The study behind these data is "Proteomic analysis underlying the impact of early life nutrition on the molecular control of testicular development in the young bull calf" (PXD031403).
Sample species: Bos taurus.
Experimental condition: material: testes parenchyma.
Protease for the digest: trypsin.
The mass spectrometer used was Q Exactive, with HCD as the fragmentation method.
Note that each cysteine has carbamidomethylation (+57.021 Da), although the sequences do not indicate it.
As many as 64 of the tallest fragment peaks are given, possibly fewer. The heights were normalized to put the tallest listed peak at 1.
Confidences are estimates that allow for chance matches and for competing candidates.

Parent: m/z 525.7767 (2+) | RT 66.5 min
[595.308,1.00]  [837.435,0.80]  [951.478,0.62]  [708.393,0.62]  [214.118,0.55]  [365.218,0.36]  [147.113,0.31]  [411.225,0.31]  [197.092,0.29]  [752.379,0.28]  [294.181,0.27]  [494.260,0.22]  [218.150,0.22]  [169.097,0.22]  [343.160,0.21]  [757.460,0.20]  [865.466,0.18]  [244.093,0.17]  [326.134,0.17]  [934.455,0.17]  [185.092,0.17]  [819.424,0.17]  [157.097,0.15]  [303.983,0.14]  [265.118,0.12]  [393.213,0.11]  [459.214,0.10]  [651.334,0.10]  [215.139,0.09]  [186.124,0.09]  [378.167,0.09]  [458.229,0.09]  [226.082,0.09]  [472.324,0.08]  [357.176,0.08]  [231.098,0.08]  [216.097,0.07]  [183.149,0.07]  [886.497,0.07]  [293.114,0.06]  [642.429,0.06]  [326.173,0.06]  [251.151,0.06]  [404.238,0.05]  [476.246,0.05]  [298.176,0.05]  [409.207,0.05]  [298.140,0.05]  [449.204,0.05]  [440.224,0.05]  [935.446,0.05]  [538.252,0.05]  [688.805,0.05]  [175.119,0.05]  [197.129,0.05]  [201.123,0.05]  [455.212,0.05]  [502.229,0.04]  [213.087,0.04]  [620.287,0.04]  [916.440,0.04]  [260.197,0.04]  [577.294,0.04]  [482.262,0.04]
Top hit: VNEAFETLK
Probability correct: 0.99
Mods: none
Theoretical neutral mass: 1049.5393 Da
Precursor mass error: -0.5 ppm
Backbone bonds with an ion: 5 of 8
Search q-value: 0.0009
Protein's organism: Bos taurus
Order not shown by the fragments: A4-T7
Identified fragments: 837.435 (y7); 951.478 (y8); 708.393 (y6); 214.118 (b2); 147.113 (y1); 197.092 (b2-NH3); 343.160 (b3); 326.134 (b3-NH3); 934.455 (y8-NH3); 819.424 (y7-H2O); 186.124 (a2); 378.167 (FET internal); 476.246 (y8++); 449.204 (AFET internal); 260.197 (y2)